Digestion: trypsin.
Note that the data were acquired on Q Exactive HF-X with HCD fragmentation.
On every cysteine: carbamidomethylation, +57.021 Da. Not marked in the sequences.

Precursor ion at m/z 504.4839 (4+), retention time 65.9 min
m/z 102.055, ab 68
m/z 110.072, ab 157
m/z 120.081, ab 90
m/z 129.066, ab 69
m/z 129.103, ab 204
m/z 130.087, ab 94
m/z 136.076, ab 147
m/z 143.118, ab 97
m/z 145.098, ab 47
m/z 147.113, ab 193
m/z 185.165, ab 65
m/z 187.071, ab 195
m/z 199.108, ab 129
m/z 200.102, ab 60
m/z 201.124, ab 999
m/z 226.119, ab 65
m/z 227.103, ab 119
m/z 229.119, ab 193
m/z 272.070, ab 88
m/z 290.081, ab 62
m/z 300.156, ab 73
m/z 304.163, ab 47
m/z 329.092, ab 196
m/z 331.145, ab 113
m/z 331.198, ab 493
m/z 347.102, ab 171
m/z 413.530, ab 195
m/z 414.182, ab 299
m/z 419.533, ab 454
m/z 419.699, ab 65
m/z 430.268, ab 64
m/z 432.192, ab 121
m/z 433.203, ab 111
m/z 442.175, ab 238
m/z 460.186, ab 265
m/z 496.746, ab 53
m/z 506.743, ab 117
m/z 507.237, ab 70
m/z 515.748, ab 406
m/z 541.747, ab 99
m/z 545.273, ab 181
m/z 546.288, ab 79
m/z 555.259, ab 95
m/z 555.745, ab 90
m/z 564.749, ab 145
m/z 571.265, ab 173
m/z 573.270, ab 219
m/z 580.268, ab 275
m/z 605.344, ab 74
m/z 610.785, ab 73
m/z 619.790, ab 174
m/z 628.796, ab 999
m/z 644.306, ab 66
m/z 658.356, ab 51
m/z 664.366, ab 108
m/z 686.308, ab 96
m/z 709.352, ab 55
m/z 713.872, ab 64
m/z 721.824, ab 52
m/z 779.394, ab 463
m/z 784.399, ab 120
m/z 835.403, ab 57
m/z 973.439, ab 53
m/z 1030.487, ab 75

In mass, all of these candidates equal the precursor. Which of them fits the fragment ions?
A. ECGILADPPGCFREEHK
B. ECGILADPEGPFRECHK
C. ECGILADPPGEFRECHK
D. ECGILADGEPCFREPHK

Answer: B
b and y ions matched to peaks: 11 for A, 13 for B, 11 for C and 10 for D.

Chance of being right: 99%
Marked peaks: 147.113 y(1) | 1030.487 y(8) | 515.748 y(8)++ | 580.268 y(9)++ | 628.796 y(10)++ | 419.533 y(10)+++ | 686.308 y(11)++ | 721.824 y(12)++ | 290.081 b(2) | 347.102 b(3) | 460.186 b(4) | 573.270 b(5) | 644.306 b(6) | 129.103 y(1)-H2O | 130.087 y(1)-NH3 | 506.743 y(8)-H2O++ | 507.237 y(8)-NH3++ | 571.265 y(9)-H2O++ | 619.790 y(10)-H2O++ | 272.070 b(2)-H2O | 329.092 b(3)-H2O | 442.175 b(4)-H2O | 555.259 b(5)-H2O | 102.055 a(1) | 432.192 a(4) | 545.273 a(5) | 187.071 int. AD | 199.108 int. PE-CO | 227.103 int. PE | 300.156 int. LAD | 331.145 int. CGI | 110.072 immonium H | 120.081 immonium F
Likely interfering peptide: DIDSFVPSK/2 at m/z 504.26, with 229.119 b(2) | 331.198 y(3) | 430.268 y(4) | 664.366 y(6) | 779.394 y(7)